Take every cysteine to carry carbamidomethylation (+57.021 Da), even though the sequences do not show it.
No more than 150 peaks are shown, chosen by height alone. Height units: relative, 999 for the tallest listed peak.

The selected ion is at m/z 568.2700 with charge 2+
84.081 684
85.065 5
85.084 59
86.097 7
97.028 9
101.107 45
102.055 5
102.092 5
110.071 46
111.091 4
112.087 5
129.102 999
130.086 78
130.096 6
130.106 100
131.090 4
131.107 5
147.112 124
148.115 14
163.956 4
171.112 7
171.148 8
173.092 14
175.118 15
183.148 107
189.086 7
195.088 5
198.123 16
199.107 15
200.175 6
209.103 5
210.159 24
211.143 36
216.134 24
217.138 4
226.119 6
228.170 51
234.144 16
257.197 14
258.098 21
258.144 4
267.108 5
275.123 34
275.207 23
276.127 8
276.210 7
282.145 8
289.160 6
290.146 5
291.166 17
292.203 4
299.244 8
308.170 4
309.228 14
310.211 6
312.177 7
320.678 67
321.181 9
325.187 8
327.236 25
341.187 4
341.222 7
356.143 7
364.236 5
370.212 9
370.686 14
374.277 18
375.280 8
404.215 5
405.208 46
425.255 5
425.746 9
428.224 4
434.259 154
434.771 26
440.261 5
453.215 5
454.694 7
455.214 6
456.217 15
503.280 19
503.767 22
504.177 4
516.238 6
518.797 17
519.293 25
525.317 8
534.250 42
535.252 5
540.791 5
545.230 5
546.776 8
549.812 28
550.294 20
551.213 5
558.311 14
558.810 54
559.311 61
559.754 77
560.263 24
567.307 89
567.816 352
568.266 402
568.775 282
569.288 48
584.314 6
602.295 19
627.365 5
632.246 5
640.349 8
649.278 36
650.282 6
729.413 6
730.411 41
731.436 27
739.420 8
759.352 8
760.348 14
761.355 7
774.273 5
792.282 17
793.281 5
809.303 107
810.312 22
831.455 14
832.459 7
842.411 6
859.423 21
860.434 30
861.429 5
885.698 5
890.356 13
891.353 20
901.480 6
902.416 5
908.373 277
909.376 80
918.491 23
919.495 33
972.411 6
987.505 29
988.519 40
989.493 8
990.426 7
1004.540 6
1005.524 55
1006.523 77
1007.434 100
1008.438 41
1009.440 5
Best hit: KVVCDENGSK (0.99)
Elemental formula: C45H78N14O18S | Calculated mass: 1134.5339 Da | Explained intensity: 54% | Residues the ladder does not order: none
Annotation: 84.081 = imm. K-NH3, 85.084 = imm. K-NH3 M+1, 101.107 = a1, 102.055 = imm. E, 129.102 = y1-H2O, 130.086 = y1-NH3, 130.106 = y1-H2O M+1, 131.090 = y1-NH3 M+1, 131.107 = y1-H2O M+2, 147.112 = y1, 148.115 = y1 M+1, 200.175 = a2, 210.159 = b2-H2O, 211.143 = b2-NH3, 216.134 = y2-H2O, 217.138 = y2-H2O M+1, 228.170 = b2, 234.144 = y2, 291.166 = y3, 299.244 = a3, 309.228 = b3-H2O, 310.211 = b3-NH3, 327.236 = b3, 405.208 = y4, 454.694 = y8++, 504.177 = VCDE internal, 516.238 = y5-H2O, 534.250 = y5, 535.252 = y5 M+1, 559.754 = p-NH3++, 602.295 = b5, 632.246 = y6-NH3, 649.278 = y6, 650.282 = y6 M+1, 792.282 = y7-NH3, 793.281 = y7-NH3 M+1, 809.303 = y7, 810.312 = y7 M+1, 890.356 = y8-H2O, 891.353 = y8-NH3, 908.373 = y8, 909.376 = y8 M+1, 972.411 = b9-NH3, 990.426 = y9-NH3, 1007.434 = y9, 1008.438 = y9 M+1, 1009.440 = y9 M+2
Another precursor seems to contribute: KSSTPEEVKK, charge 2, m/z 566.81; its peaks: 275.207 = y2, 374.277 = y3, 404.215 = b4, 729.413 = y6, 759.352 = b7

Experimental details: In terms of species, the sample is from Homo sapiens. Experimental condition: material: glioblastoma cell line cells. Fragmentation by HCD.